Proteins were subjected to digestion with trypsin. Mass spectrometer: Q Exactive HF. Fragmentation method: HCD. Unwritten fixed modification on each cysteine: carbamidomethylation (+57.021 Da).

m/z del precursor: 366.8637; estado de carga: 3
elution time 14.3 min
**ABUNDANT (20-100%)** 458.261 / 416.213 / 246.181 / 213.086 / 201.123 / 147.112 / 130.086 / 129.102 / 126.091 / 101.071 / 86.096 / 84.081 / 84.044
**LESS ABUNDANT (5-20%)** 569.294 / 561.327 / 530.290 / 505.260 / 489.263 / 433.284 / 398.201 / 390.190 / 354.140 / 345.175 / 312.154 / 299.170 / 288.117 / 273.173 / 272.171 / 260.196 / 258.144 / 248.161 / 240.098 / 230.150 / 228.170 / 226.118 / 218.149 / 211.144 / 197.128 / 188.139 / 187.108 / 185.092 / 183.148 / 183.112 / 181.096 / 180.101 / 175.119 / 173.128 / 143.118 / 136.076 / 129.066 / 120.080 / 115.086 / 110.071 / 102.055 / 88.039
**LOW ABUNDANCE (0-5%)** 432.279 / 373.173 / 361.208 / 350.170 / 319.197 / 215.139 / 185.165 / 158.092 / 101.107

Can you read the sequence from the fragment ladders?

The uncharged mass of the precursor at m/z 366.8637 (3+) is 1097.569 Da.

Take water plus a proton (19.018) as the start and read the y series from the C-terminus:
y1 147.112: +128.094 = K
y2 246.181: +99.069 = V
y3 361.208: +115.027 = D
y4 458.261: +97.053 = P
From the final y ion to the full peptide (MH+): 640.32 = unidentified residues

The b ladder begins at 1.007 (a proton) and is read from the N-terminus:
b2 230.150: +229.143 = tentatively K + T, order unknown
b3 345.175: +115.025 = D
b4 416.213: +71.038 = A

The complement of y 458.261 lies 225.11 from b 416.213: tentatively P + Q, order unknown

These singly charged ions give only part of the sequence: <229.143>DA<225.11>PDVK.

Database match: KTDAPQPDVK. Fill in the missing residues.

Gap 229.143 -> KT (229.143)
Gap 225.11 -> PQ (225.111)
The peptide's calculated mass is 1097.572 Da.

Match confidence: 0.99
Peak labels:
84.08  imm. K-NH3
147.11  y(1)
84.04  imm. Q-NH3
129.10  y(1)-H2O
246.18  y(2)
130.09  y(1)-NH3
416.21  b(4)
101.07  imm. Q
458.26  y(4)
288.12  int. TDA
312.15  int. PDV
230.15  b(2)
228.17  y(2)-H2O
569.29  y(5)-NH3
398.20  b(4)-H2O
88.04  imm. D
345.18  b(3)
101.11  a(1)
361.21  y(3)